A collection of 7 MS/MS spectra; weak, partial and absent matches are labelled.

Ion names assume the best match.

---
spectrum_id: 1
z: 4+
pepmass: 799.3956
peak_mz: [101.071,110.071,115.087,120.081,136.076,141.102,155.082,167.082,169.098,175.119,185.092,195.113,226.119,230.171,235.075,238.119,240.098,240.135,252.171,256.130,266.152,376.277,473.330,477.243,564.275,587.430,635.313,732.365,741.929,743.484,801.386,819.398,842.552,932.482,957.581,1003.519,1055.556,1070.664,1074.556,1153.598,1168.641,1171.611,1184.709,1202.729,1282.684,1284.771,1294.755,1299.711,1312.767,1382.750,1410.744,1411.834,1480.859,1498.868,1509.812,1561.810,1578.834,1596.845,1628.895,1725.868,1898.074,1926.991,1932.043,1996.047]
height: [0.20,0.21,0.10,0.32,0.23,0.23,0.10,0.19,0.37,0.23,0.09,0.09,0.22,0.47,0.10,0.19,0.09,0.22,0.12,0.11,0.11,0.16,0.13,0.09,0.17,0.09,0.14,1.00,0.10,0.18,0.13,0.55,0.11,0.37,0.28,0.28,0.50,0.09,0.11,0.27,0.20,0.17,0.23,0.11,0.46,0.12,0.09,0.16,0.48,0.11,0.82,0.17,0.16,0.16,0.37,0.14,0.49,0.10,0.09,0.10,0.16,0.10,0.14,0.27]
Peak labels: [(175.119, "y1+"), (477.243, "y4+"), (564.275, "y5+"), (635.313, "y6+"), (732.365, "y7+"), (819.398, "y8+"), (932.482, "y9+"), (1003.519, "y10+"), (1074.556, "y11+"), (1171.611, "y12+"), (587.430, "b1+"), (1055.556, "b5+"), (1168.641, "b6+"), (1282.684, "b7+"), (1410.744, "b8+"), (1509.812, "b9+"), (1596.845, "b10+"), (801.386, "y8-H2O+"), (1153.598, "y12-H2O+"), (743.484, "b3-H3PO4+"), (842.552, "b4-H3PO4+"), (957.581, "b5-H3PO4+"), (1070.664, "b6-H3PO4+"), (1184.709, "b7-H3PO4+"), (1312.767, "b8-H3PO4+"), (1411.834, "b9-H3PO4+"), (1498.868, "b10-H3PO4+"), (1578.834, "b10-H2O+"), (1725.868, "b11-H2O+"), (1382.750, "a8+"), (141.102, "PA-CO internal"), (167.082, "SP-H2O internal"), (169.098, "PA internal"), (185.092, "SP internal"), (235.075, "SM[Oxidation] internal"), (238.119, "SPA-H2O internal"), (240.135, "PAA internal"), (256.130, "SPA internal"), (101.071, "Q immonium"), (230.171, "cleaved tag")]
Proposed sequence: [TMT6plex]-K[TMT6plex]SS[Phospho]VDLNQVSM[Oxidation]LS[Phospho]PAALSPASSSQR (confidence 50%); else [TMT6plex]-K[TMT6plex]S[Phospho]SVDLNQVSM[Oxidation]LS[Phospho]PAALSPASSSQR (confidence 50%)
The doubt is over which residue is modified.
From protein: Transcription factor SPT20 homolog (SUPT20H, Q8NEM7) | Position in protein: 507-531 | Protein's organism: Homo sapiens

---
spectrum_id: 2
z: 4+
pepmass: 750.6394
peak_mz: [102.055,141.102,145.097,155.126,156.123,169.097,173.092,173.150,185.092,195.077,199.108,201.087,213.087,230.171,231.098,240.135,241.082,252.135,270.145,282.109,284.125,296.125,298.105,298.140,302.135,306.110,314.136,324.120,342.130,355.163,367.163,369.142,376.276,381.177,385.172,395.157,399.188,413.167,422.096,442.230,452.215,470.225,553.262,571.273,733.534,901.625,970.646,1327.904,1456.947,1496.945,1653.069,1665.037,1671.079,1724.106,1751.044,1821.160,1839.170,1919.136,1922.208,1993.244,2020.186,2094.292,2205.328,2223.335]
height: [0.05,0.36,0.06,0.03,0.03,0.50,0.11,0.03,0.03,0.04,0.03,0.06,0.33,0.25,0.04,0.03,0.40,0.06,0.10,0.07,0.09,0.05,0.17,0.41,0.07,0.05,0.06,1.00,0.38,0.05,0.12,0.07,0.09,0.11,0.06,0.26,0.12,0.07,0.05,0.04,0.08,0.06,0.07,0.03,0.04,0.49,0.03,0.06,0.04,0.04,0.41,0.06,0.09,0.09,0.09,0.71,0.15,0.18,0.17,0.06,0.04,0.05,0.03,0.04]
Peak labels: [(376.276, "y1+"), (733.534, "y2+"), (901.625, "y4+"), (1751.044, "y9+"), (1919.136, "y11+"), (2020.186, "y12+"), (970.646, "y5-H3PO4+"), (1327.904, "y6-H3PO4+"), (1456.947, "y7-H3PO4+"), (1653.069, "y9-H3PO4+"), (1724.106, "y10-H3PO4+"), (1821.160, "y11-H3PO4+"), (1922.208, "y12-H3PO4+"), (1993.244, "y13-H3PO4+"), (2094.292, "y14-H3PO4+"), (2223.335, "y15-H3PO4+"), (241.082, "b2-H3PO4+"), (342.130, "b3-H3PO4+"), (422.096, "b3-H2O+"), (413.167, "b4-H3PO4+"), (240.135, "APA internal"), (252.135, "TAP-H2O internal"), (270.145, "TAP internal"), (284.125, "ETA-H2O internal"), (298.140, "PAE internal"), (302.135, "ETA internal"), (399.188, "ETAP internal"), (470.225, "PAETA internal"), (571.273, "PAETAT internal"), (102.055, "E immonium"), (230.171, "cleaved tag")]
Proposed sequence: [Acetyl]-S[Phospho]ETAPAETATPAPVEK[TMT6plex]S[Phospho]PAK[TMT6plex]K[TMT6plex] (confidence 95%)
Molecular formula: C117[13C]12H216N27[15N]3O46P2 | Cleavages seen: 6 of 20 | From protein: Histone H1.5 (H1-5, P16401) | Position in protein: 2-22 | Protein's organism: Homo sapiens

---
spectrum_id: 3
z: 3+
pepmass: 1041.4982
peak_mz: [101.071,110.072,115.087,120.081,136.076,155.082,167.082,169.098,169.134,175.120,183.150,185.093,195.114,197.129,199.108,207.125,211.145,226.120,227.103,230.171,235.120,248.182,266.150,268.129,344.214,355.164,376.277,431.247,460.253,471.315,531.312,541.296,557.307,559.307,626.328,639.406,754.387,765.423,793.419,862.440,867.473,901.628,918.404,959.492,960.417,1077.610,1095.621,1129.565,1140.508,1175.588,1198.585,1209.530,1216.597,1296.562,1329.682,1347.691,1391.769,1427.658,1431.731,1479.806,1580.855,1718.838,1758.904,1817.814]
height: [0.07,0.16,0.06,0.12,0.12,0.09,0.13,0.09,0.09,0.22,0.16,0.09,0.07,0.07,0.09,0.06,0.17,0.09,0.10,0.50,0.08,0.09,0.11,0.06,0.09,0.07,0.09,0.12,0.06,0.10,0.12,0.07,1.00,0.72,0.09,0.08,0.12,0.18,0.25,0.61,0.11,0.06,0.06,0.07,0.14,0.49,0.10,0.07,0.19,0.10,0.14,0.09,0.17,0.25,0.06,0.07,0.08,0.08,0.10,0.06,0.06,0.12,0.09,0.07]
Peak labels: [(175.120, "y1+"), (460.253, "y4+"), (557.307, "y5+"), (1175.588, "y10+"), (344.214, "b1+"), (431.247, "b2+"), (559.307, "b3+"), (793.419, "b5+"), (960.417, "b6+"), (626.328, "y6-H3PO4+"), (754.387, "y7-H3PO4+"), (867.473, "y8-H3PO4+"), (1077.610, "y10-H3PO4+"), (1391.769, "y14-H3PO4+"), (541.296, "b3-H2O+"), (862.440, "b6-H3PO4+"), (959.492, "b7-H3PO4+"), (1140.508, "b8-H2O+"), (1347.691, "b11-H3PO4+"), (1427.658, "b11-H2O+"), (531.312, "a3+"), (765.423, "a5+"), (167.082, "PS-H2O internal"), (183.150, "LP-CO internal"), (185.093, "PS internal"), (195.114, "PP internal"), (199.108, "PT internal"), (207.125, "PH-CO internal"), (211.145, "LP internal"), (226.120, "QP internal"), (235.120, "PH internal"), (101.071, "Q immonium"), (110.072, "H immonium"), (230.171, "cleaved tag")]
Proposed sequence: [TMT6plex]-NSQPHS[Phospho]PTSSLTSGGSLPLLQS[Phospho]PPSTR (confidence 99%)
Molecular formula: C123[13C]4H211N36[15N]O50P2 | Cleavages seen: 9 of 26 | From protein: Angiomotin (AMOT, Q4VCS5) | Position in protein: 304-330 | Protein's organism: Homo sapiens

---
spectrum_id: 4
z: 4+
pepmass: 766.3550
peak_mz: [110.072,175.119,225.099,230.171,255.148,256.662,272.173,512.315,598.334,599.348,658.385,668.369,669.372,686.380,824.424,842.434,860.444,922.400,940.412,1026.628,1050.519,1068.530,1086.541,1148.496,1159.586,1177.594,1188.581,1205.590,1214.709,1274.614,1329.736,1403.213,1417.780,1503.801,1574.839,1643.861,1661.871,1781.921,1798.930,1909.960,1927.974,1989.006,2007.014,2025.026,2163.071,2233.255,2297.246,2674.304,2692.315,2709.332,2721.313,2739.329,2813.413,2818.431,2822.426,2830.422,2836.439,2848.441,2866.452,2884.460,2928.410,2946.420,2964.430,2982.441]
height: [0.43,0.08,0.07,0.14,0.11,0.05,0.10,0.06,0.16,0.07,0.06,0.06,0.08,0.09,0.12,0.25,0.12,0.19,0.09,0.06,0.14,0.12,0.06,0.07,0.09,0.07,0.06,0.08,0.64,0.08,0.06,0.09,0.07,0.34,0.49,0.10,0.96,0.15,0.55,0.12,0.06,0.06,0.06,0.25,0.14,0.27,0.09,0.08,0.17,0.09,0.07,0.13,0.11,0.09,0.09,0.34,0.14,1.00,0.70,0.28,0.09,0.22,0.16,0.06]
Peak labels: [(175.119, "y1+"), (272.173, "y2+"), (598.334, "y5+"), (669.372, "y6+"), (1026.628, "y7+"), (1214.709, "y9+"), (1329.736, "y10+"), (1503.801, "y12+"), (1574.839, "y13+"), (1661.871, "y14+"), (1798.930, "y15+"), (1927.974, "y16+"), (2025.026, "y17+"), (255.148, "y2-NH3+"), (1643.861, "y14-H2O+"), (1909.960, "y16-H2O+"), (2007.014, "y17-H2O+"), (512.315, "b3-H3PO4+"), (256.662, "b3-H3PO4++"), (599.348, "b4-H3PO4+"), (686.380, "b5-H3PO4+"), (940.412, "b7-H3PO4+"), (225.099, "HS internal"), (110.072, "H immonium"), (230.171, "cleaved tag")]
Proposed sequence: [TMT6plex]-RGS[Phospho]SSSS[Phospho]PEHSASSDSTK[TMT6plex]APQTPR (confidence 70%); else [TMT6plex]-RGS[Phospho]SSSSPEHS[Phospho]ASSDSTK[TMT6plex]APQTPR (confidence 10%); else [TMT6plex]-RGS[Phospho]SSS[Phospho]SPEHSASSDSTK[TMT6plex]APQTPR (confidence 5%); else another sequence or form (confidence 15%)
The doubt is over which residue is modified.
From protein: Ubiquitin carboxyl-terminal hydrolase 36 (USP36, Q9P275) | Position in protein: 608-631 | Protein's organism: Homo sapiens

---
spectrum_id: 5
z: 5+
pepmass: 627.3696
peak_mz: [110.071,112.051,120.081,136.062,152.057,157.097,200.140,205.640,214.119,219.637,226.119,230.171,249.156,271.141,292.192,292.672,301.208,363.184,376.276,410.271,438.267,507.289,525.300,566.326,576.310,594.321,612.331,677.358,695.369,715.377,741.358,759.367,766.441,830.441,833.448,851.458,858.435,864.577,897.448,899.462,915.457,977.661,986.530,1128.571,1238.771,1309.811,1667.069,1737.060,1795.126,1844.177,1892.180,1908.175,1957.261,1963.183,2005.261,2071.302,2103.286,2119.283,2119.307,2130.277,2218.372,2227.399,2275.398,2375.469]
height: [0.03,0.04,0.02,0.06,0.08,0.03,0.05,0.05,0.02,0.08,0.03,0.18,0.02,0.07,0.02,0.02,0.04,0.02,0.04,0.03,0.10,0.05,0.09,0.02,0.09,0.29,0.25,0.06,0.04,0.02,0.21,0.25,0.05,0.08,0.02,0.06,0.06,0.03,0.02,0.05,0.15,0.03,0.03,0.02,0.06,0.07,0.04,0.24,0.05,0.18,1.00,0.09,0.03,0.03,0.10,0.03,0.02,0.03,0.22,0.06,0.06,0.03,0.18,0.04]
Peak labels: [(376.276, "y1+"), (864.577, "y3+"), (977.661, "y4+"), (1238.771, "y7+"), (1309.811, "y8+"), (1667.069, "y9+"), (1795.126, "y10+"), (1892.180, "y11+"), (2005.261, "y12+"), (2119.307, "y13+"), (2218.372, "y14+"), (2275.398, "y15+"), (301.208, "b1+"), (438.267, "b2+"), (219.637, "b2++"), (525.300, "b3+"), (612.331, "b4+"), (759.367, "b5+"), (858.435, "b6+"), (915.457, "b7+"), (1128.571, "b9+"), (507.289, "b3-H2O+"), (594.321, "b4-H2O+"), (695.369, "b5-CH4SO+"), (741.358, "b5-H2O+"), (851.458, "b7-CH4SO+"), (897.448, "b7-H2O+"), (410.271, "a2+"), (830.441, "a6+"), (157.097, "VG internal"), (214.119, "VN internal"), (226.119, "PQ internal"), (271.141, "GVN internal"), (110.071, "H immonium"), (120.081, "F immonium"), (230.171, "cleaved tag")]
Proposed sequence: [TMT6plex]-AHSSM[Oxidation]VGVNLPQK[TMT6plex]AGGFLMK[TMT6plex]K[TMT6plex] (confidence 99%)
Molecular formula: C129[13C]16H242N32[15N]4O35S2 | Cleavages seen: 17 of 20 | From protein: Phosphoglycerate kinase 1 (PGK1, P00558) | Position in protein: 172-192 | Protein's organism: Homo sapiens

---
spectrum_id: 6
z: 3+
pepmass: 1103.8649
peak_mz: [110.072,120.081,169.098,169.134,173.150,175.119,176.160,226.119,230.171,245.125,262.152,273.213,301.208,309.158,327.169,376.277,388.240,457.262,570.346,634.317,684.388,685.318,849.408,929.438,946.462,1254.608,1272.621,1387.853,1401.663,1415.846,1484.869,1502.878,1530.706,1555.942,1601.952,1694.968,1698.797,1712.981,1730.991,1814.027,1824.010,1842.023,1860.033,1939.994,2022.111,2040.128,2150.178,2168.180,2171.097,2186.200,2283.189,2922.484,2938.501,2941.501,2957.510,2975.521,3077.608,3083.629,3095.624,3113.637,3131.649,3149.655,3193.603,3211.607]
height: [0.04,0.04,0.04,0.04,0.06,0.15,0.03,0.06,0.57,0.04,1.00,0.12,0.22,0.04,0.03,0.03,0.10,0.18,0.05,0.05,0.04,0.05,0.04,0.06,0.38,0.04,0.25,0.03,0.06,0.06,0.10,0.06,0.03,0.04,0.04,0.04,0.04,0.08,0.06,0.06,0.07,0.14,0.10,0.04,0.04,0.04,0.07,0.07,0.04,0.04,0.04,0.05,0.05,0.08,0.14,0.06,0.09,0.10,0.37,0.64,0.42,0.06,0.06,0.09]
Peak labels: [(175.119, "y1+"), (262.152, "y2+"), (634.317, "y6+"), (849.408, "y9+"), (946.462, "y10+"), (1272.621, "y13+"), (1401.663, "y14+"), (1530.706, "y15+"), (301.208, "b1+"), (388.240, "b2+"), (929.438, "b6+"), (245.125, "y2-NH3+"), (1254.608, "y13-H2O+"), (1698.797, "y17-H3PO4+"), (2283.189, "y20-H3PO4+"), (457.262, "b3-H3PO4+"), (570.346, "b4-H3PO4+"), (684.388, "b5-H3PO4+"), (1415.846, "b9-H3PO4+"), (1939.994, "b13-H3PO4+"), (273.213, "a1+"), (226.119, "QP internal"), (309.158, "PTQ-H2O internal"), (327.169, "PTQ internal"), (120.081, "F immonium"), (230.171, "cleaved tag")]
Proposed sequence: [TMT6plex]-ASS[Phospho]LNFLNK[TMT6plex]S[Phospho]VEEPTQPGGTGLSDSR (confidence 90%); else [TMT6plex]-ASS[Phospho]LNFLNK[TMT6plex]SVEEPT[Phospho]QPGGTGLSDSR (confidence 5%)
The doubt is over which residue is modified.
Molecular formula: C129[13C]8H225N35[15N]2O53P2 | Cleavages seen: 11 of 25 | From protein: Kinesin light chain 2 (KLC2, Q9H0B6) | Position in protein: 580-605 | Protein's organism: Homo sapiens

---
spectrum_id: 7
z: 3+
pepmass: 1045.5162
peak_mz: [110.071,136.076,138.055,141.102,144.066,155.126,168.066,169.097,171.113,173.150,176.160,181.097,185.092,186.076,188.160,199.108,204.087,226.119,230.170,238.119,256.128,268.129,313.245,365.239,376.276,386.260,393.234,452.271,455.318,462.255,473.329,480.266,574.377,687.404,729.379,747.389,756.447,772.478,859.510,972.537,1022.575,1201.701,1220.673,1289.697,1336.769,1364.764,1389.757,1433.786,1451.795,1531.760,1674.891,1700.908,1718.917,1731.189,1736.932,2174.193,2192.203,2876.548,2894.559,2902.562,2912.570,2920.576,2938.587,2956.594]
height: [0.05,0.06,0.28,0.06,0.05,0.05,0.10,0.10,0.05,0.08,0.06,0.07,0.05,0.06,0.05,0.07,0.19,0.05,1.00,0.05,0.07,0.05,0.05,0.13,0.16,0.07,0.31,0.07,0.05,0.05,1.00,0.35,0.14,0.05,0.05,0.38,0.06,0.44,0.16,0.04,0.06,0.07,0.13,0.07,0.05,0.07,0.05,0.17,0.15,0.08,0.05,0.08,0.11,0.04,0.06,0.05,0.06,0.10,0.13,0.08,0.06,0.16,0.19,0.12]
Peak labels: [(376.276, "y1+"), (473.329, "y2+"), (574.377, "y3+"), (772.478, "y5+"), (859.510, "y6+"), (1022.575, "y7+"), (1220.673, "y9+"), (393.234, "b1+"), (480.266, "b2+"), (455.318, "y2-H2O+"), (1289.697, "y10-H3PO4+"), (2192.203, "y16-H3PO4+"), (462.255, "b2-H2O+"), (747.389, "b5-H3PO4+"), (1201.701, "b7-H3PO4+"), (1364.764, "b8-H3PO4+"), (1451.795, "b9-H3PO4+"), (1531.760, "b9-H2O+"), (365.239, "a1+"), (452.271, "a2+"), (171.113, "PT-CO internal"), (181.097, "PT-H2O internal"), (185.092, "SP internal"), (199.108, "PT internal"), (136.076, "Y immonium"), (230.170, "cleaved tag")]
Proposed sequence: [TMT6plex]-YSPTS[Phospho]PK[TMT6plex]YSPTS[Phospho]PTYSPTTPK[TMT6plex] (confidence 80%); else [TMT6plex]-YSPT[Phospho]SPK[TMT6plex]YSPTS[Phospho]PTYSPTTPK[TMT6plex] (confidence 10%)
The doubt is over which residue is modified.
From protein: DNA-directed RNA polymerase II subunit RPB1 (POLR2A, P24928) | Position in protein: 1867-1887 | Protein's organism: Homo sapiens

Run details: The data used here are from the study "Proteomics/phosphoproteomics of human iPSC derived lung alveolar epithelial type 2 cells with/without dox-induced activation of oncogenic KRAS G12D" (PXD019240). The origin of the sample is Homo sapiens. Cleavage enzyme: trypsin. Instrument = Q Exactive HF-X. Charge deconvolution was applied to those fragments whose charge was readable.